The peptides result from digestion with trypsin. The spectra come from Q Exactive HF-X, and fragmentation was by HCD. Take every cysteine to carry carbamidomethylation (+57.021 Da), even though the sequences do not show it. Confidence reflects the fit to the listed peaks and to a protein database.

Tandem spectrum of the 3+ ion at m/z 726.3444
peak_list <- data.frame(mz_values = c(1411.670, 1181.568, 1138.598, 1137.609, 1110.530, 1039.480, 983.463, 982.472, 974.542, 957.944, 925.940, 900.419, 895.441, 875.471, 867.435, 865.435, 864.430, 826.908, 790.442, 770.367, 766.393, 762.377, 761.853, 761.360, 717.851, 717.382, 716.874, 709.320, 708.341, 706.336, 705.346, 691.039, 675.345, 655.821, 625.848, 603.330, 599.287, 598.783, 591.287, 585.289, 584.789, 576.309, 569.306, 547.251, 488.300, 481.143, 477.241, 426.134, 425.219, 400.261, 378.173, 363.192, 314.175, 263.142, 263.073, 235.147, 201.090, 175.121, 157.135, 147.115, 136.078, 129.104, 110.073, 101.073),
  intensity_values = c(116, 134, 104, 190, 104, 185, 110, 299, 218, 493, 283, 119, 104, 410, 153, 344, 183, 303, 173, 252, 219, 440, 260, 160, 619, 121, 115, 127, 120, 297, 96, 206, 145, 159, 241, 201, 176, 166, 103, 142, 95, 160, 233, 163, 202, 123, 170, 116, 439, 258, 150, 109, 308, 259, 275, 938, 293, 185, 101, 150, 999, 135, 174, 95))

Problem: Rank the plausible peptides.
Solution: VYDM[+15.9949]LQTEAQSEYDANRK
Assignment confidence: almost certain
Other contenders: nothing close

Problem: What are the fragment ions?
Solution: 136.078 [imm(Y)], 235.147 [a2], 957.944 [y16++], 826.908 [y14++], 982.472 [y8], 706.336 [y12++], 925.940 [y16-CH4SO++], 263.073 [DM[+15.9949] internal], 761.853 [y13-NH3++], 263.142 [b2], 770.367 [y13++], 766.393 [y6], 488.300 [y4], 603.330 [y5], 1039.480 [y17++], 547.251 [y9-NH3++], 761.360 [y13-H2O++], 147.115 [y1], 378.173 [b3], 129.104 [y1-H2O], 1181.568 [y10], 900.419 [y15++], 1411.670 [y12], 1110.530 [y9], 895.441 [y7], 591.287 [y10++], 101.073 [imm(Q)]
Looks chimeric with: AEIYVLSKEEGGR, 2+, precursor 725.89. Ions: 175.121 [y1], 201.090 [b2], 314.175 [b3], 477.241 [b4], 576.309 [b5], 875.471 [y8], 974.542 [y9], 1137.609 [y10]